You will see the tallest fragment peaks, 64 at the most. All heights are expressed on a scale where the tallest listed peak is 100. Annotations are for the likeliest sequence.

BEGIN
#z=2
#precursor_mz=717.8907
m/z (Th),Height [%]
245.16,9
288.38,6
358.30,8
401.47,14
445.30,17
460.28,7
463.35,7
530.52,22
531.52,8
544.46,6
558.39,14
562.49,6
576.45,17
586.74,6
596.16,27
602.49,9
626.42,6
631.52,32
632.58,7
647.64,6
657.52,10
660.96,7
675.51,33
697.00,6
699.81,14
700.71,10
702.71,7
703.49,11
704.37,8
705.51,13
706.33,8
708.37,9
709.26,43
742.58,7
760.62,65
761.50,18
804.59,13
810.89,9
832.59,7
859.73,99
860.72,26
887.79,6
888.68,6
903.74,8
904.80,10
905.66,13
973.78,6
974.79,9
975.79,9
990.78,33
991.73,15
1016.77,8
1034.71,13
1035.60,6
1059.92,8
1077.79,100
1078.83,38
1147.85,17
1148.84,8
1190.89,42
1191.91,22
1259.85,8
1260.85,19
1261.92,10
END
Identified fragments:
y2: 288.38
b3: 358.30
y3: 401.47
b4: 445.30
y4: 530.52
y4 M+1: 531.52
b5-H2O: 558.39
b5: 576.45
y10++: 596.16
y5: 631.52
y5 M+1: 632.58
a6: 647.64
b6-H2O: 657.52
b6: 675.51
p-H2O++: 709.26
y6-H2O: 742.58
y6: 760.62
y6 M+1: 761.50
b7: 804.59
y7: 859.73
y7 M+1: 860.72
b8: 905.66
y8-NH3: 973.78
y8: 990.78
y8 M+1: 991.73
b9-H2O: 1016.77
b9: 1034.71
b9 M+1: 1035.60
y9: 1077.79
y9 M+1: 1078.83
b10: 1147.85
b10 M+1: 1148.84
y10: 1190.89
y10 M+1: 1191.91
b11: 1260.85
b11 M+1: 1261.92
Likeliest peptide: MLISMVETELLR
Posterior probability: 0.99
Modified residues: none; Molecular formula: C62H111N15O19S2; Theoretical neutral mass: 1433.7622 Da; Precursor error: +3.2 ppm; Share of listed intensity explained: 79%; Cleavages seen: 10 of 11; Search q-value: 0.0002; From protein: Pyrophosphate--fructose 6-phosphate 1-phosphotransferase subunit beta (PFP-BETA, D8SNS2); Organism: Selaginella moellendorffii; Precursor neutral mass: 1433.767 Da; Order not fixed by the main ion series: M1-L2

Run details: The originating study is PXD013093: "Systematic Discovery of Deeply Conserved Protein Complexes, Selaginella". The sample was prepared from Selaginella moellendorffii. The sample: run type: fraction series; material: green tissue; extract: native protein extract, size exclusion chromatography; fraction: SEC fraction 23. For digestion, trypsin was used. Acquisition instrument: Orbitrap Fusion Lumos. Low-resolution MS/MS; allow 0.5 m/z on fragment masses.